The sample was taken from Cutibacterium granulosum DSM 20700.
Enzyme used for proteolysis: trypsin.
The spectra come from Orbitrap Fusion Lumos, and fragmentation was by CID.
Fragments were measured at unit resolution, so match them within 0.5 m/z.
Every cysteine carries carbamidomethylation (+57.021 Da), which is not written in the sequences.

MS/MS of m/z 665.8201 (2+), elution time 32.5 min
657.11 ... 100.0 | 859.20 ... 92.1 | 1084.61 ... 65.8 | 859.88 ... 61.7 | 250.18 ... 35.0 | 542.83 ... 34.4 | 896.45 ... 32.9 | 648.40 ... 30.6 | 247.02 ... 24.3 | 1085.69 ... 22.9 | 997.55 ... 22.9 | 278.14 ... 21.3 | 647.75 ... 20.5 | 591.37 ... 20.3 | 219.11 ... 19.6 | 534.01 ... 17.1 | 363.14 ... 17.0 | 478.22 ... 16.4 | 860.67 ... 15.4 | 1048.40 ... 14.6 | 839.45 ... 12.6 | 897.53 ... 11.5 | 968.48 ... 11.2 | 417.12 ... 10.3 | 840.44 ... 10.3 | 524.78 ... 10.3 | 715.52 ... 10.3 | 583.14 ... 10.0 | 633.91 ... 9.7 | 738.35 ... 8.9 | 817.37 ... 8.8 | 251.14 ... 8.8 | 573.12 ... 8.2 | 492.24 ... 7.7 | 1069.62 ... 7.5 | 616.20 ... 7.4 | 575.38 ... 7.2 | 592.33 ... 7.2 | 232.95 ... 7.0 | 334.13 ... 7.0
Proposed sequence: VFSTGTM[+15.9949]LDTSR
Match confidence: secure
Alternatives: none
Calculated mass: 1329.6235 Da | Mass error: +1.6 ppm | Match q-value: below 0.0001 | From protein: L-lactate dehydrogenase (ldh, U1FA75) | Protein positions: 145-156 | Taxon: Cutibacterium granulosum | Measured neutral mass: 1329.626 Da
Annotated peaks:
657.11 ... 100.0 (p-18(2+)) | 859.20 ... 92.1 (unassigned) | 1084.61 ... 65.8 (y10) | 859.88 ... 61.7 (unassigned) | 250.18 ... 35.0 (unassigned) | 542.83 ... 34.4 (y10(2+)) | 896.45 ... 32.9 (y8) | 648.40 ... 30.6 (unassigned) | 247.02 ... 24.3 (unassigned) | 1085.69 ... 22.9 (y10 13C) | 997.55 ... 22.9 (y9) | 278.14 ... 21.3 (unassigned) | 647.75 ... 20.5 (unassigned) | 591.37 ... 20.3 (y5) | 219.11 ... 19.6 (a2) | 534.01 ... 17.1 (y10-18(2+)) | 363.14 ... 17.0 (y3) | 478.22 ... 16.4 (y4) | 860.67 ... 15.4 (unassigned) | 1048.40 ... 14.6 (unassigned) | 839.45 ... 12.6 (y7) | 897.53 ... 11.5 (y8 13C) | 968.48 ... 11.2 (b9) | 417.12 ... 10.3 (b4-18) | 840.44 ... 10.3 (unassigned) | 524.78 ... 10.3 (unassigned) | 715.52 ... 10.3 (unassigned) | 583.14 ... 10.0 (unassigned) | 633.91 ... 9.7 (unassigned) | 738.35 ... 8.9 (y6) | 817.37 ... 8.8 (unassigned) | 251.14 ... 8.8 (unassigned) | 573.12 ... 8.2 (unassigned) | 492.24 ... 7.7 (b5) | 1069.62 ... 7.5 (b10) | 616.20 ... 7.4 (y11(2+)) | 575.38 ... 7.2 (b6-18) | 592.33 ... 7.2 (y5 13C) | 232.95 ... 7.0 (unassigned) | 334.13 ... 7.0 (b3)